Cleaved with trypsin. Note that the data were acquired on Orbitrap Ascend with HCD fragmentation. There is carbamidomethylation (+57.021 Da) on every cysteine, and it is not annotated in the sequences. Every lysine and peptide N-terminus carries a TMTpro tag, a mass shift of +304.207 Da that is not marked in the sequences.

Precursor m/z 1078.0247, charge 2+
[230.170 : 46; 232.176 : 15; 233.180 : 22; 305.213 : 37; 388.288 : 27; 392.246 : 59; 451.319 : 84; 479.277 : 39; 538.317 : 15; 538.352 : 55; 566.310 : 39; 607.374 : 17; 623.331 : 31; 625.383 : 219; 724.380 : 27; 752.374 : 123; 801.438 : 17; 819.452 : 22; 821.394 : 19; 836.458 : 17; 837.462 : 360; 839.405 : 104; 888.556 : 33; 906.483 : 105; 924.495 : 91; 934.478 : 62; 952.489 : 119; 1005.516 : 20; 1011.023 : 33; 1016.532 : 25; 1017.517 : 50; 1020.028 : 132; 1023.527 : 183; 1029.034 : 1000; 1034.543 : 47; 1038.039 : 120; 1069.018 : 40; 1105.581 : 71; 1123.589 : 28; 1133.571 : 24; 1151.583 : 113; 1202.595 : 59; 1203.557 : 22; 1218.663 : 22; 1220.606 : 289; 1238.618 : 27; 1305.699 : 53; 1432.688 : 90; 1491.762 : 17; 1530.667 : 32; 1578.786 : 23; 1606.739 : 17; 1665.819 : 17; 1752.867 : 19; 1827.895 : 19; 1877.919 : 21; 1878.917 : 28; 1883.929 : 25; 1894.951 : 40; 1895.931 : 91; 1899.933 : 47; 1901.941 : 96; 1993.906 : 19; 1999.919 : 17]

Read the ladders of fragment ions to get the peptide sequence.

The precursor has m/z 1078.0247 and charge 2+, which gives a neutral mass of 2154.035 Da.

The y ions, taken from the C-terminus, build up from water plus a proton (19.018):
y1 451.319: +432.301 = K(+304.21)
y2 538.352: +87.033 = S
y3 625.383: +87.031 = S
y5 837.462: +212.079 = tentatively D + P, order unknown
y 1203.557: +366.095 = a gap (residues unknown)
Interval from the last y ion to the full peptide (MH+): 951.49 = a gap (residues unknown)

b series, reading in from the N-terminus, initial value a proton (1.007):
b1 392.246: +391.239 = S with the terminal +304.21
b2 479.277: +87.031 = S
b3 566.310: +87.033 = S
b4 623.331: +57.021 = G
b5 752.374: +129.043 = E
b6 839.405: +87.031 = S
b7 952.489: +113.084 = L/I
b8 1023.527: +71.038 = A
b9 1151.583: +128.056 = Q
b 1530.667: +379.084 = a gap (residues unknown)
MH+ minus water minus the last b ion: 606.36 = a gap (residues unknown)

Across the two ladders, b 1151.583 to the complement of y 837.462: 167.00 = S(+79.97)

These steps get as far as SSSGESLAQS(ph)[212.079]SSK, leaving the gaps open. Any L could be I.

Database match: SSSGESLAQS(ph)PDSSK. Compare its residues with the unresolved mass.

PD weighs 212.080, for the gap of 212.079.
The peptide's calculated mass is 2154.034 Da.

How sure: 99%
Annotated peaks:
intact tag	305.213
b1	392.246
y1	451.319
b2	479.277
a3	538.317
y2	538.352
b3	566.310
y3-18	607.374
b4	623.331
y3	625.383
a5	724.380
b5	752.374
y5-18	819.452
b6-18	821.394
y5	837.462
b6	839.405
y6-98	906.483
a7	924.495
b7-18	934.478
b7	952.489
b8-18	1005.516
b8	1023.527
parent-98^2	1029.034
y7-98	1034.543
parent-18^2	1069.018
y8-98	1105.581
a9	1123.589
b9-18	1133.571
b9	1151.583
y8	1203.557
y9-98	1218.663
b10-98	1220.606
y10-98	1305.699
b12-98	1432.688
y12-98	1491.762
b12	1530.667
y13-98	1578.786
b14-98	1606.739
y14-98	1665.819